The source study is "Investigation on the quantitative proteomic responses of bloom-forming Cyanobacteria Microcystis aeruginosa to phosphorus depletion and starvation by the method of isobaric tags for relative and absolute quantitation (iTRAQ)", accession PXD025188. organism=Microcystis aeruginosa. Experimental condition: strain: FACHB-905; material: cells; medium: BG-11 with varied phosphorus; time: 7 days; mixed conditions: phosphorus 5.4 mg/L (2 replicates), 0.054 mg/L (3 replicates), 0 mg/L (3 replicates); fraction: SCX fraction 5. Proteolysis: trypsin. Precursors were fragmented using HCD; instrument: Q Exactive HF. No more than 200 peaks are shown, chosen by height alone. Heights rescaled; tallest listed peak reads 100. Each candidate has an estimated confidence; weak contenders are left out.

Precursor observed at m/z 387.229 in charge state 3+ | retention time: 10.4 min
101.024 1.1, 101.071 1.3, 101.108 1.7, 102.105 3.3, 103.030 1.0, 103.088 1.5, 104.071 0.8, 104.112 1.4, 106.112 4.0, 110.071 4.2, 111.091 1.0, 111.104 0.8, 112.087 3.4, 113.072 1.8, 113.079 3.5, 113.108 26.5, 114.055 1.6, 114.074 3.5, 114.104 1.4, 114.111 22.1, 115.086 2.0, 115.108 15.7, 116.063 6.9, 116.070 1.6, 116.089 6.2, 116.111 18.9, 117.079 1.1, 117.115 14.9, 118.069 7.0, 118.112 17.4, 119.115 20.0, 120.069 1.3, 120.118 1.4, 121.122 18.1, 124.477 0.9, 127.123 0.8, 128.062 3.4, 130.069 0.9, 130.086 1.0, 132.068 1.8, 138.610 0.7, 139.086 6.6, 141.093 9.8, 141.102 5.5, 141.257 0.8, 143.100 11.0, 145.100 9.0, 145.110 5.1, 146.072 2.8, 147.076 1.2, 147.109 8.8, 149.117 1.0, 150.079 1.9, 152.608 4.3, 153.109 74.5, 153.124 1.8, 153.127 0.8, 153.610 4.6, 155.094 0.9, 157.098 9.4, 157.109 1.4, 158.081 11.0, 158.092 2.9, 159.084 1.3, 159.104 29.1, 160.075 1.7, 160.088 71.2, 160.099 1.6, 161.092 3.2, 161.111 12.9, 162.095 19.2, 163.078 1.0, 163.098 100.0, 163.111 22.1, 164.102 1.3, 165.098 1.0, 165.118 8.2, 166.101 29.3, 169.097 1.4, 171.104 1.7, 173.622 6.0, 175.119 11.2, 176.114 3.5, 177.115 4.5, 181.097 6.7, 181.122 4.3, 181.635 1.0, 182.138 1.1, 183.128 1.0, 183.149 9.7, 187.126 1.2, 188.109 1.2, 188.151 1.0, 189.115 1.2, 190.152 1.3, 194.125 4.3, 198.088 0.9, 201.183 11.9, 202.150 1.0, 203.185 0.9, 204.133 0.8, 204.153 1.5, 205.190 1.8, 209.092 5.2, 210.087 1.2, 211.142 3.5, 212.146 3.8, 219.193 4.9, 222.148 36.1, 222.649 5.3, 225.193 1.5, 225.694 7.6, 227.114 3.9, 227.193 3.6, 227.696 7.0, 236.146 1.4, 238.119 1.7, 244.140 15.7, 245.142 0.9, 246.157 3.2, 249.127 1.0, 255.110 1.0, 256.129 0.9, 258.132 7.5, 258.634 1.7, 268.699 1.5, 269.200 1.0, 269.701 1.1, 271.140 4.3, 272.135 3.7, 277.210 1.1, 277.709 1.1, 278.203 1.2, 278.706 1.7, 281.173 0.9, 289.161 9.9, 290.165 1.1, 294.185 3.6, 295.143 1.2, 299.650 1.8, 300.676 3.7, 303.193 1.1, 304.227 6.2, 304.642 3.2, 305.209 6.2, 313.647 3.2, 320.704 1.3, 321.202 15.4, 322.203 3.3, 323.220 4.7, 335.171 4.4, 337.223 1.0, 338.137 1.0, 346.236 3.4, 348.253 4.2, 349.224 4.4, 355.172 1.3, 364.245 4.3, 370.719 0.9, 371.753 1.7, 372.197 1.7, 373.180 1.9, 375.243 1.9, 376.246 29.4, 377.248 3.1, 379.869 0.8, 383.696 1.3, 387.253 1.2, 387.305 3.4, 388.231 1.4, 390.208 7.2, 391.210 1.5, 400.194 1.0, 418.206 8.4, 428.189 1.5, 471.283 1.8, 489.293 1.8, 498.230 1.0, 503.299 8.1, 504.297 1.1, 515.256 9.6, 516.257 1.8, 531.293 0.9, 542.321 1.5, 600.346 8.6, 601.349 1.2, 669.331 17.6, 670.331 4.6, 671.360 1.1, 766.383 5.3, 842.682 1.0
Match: (+304.21)-SPAPIQSR (fairly confident)
Mods: an iTRAQ 8-plex tag on the N-terminus | Molecular formula: C43[13C]7H86N15[15N]O15 | Calculated mass: 1158.6664 Da | Matched intensity: 21% | Bonds covered: 5 of 7 | Protein: LexA repressor (lexA, B0JPQ9) | Position in protein: 42-49 | Protein's organism: Microcystis aeruginosa
Fragment ions: immonium Q (101.071), immonium R-17 (112.087), reporter ion (113.108), reporter ion (114.104), reporter ion (114.111), reporter ion (115.108), reporter ion (116.111), reporter ion (117.115), reporter ion (118.112), reporter ion (119.115), reporter ion (120.118), reporter ion (121.122), y1-18 (157.109), y1-17 (158.092), y1 (175.119), y2-18 (244.140), y2-18 isotope (245.142), y5^2 (300.676), a1 (364.245), y3-18 (372.197), y3-17 (373.180), y3 (390.208), y3 isotope (391.210), b2-18 (471.283), b2 (489.293), y4 (503.299), b3-18 (542.321), y5 (600.346), y5 isotope (601.349)